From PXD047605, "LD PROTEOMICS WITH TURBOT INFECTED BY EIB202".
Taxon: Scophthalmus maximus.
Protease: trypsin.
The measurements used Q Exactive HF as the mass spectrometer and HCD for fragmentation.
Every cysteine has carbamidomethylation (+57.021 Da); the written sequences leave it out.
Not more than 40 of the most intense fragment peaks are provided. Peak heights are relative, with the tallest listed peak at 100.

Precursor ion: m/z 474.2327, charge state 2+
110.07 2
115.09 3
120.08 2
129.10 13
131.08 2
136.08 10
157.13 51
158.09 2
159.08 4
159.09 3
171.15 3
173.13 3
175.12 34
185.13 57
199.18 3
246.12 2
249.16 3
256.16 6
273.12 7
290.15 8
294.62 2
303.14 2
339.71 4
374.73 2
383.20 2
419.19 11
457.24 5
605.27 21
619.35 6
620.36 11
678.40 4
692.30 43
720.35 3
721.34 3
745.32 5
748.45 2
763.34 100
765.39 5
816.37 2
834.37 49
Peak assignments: 175.12 y1; 290.15 y2; 419.19 y3; 605.27 y4; 303.14 y4^2; 692.30 y5; 763.34 y6; 834.37 y7; 185.13 b2; 256.16 b3; 158.09 y1-NH3; 273.12 y2-NH3; 294.62 y4-NH3^2; 745.32 y6-H2O; 816.37 y7-H2O; 157.13 a2; 131.08 int(AS-CO); 159.08 int(AS); 159.09 immonium W
Peptide: LAASWEDR, almost certain, 99%
Modified residues: none
Monoisotopic mass: 946.4508 Da
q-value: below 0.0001
Precursor neutral mass: 946.451 Da